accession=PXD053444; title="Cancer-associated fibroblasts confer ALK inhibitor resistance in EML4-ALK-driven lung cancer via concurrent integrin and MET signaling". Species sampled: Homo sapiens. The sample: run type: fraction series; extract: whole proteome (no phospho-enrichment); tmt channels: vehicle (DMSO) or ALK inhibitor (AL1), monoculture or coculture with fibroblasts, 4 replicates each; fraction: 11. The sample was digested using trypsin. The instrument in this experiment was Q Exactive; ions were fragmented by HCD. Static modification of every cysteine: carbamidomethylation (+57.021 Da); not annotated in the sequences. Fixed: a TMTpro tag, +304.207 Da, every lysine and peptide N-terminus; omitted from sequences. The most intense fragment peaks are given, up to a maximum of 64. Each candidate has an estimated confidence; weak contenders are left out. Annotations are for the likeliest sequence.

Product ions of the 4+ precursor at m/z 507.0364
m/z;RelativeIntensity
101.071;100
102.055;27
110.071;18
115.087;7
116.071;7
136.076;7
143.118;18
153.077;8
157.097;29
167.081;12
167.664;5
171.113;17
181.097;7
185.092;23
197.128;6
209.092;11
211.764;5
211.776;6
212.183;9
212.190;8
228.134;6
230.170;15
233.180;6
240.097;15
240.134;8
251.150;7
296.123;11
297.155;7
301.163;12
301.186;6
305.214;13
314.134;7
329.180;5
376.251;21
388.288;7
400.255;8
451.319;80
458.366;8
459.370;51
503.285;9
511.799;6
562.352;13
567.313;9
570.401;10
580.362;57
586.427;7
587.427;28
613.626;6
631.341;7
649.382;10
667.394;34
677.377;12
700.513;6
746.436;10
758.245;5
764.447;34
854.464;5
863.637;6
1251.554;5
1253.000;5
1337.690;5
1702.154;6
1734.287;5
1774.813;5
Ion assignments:
- 101.071: imm(Q)
- 102.055: imm(E)
- 296.123: internal-PSE-18
- 305.214: whole tag
- 314.134: internal-PSE
- 376.251: b1
- 451.319: y1
- 503.285: b7^2
- 562.352: b3
- 567.313: b8^2
- 580.362: y2
- 631.341: b9^2
- 649.382: y3-18
- 667.394: y3
- 746.436: y4-18
- 764.447: y4
Interpretation: AVSRSAEQQPSEK (confidence 0.99)
PTMs: only the fixed ones
Theoretical neutral mass: 2024.1148 Da
Mass error: +0.9 ppm
Explained intensity: 48%